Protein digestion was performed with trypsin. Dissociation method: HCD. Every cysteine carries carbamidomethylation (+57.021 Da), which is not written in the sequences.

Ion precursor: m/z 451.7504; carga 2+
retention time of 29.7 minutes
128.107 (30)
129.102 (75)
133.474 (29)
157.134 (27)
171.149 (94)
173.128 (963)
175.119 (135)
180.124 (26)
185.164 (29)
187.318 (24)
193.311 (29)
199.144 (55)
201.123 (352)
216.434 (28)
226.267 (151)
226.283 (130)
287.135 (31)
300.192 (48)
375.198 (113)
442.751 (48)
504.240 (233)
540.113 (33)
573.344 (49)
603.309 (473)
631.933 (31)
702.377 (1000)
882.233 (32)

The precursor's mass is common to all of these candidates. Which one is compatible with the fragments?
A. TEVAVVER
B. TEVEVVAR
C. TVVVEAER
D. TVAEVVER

Answer: C

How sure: 99%
What each peak is:
702.38 y6
173.13 a2
603.31 y5
201.12 b2
504.24 y4
175.12 y1
375.20 y3
171.15 internal-VV-CO
199.14 internal-VV
300.19 b3
287.14 y2-NH3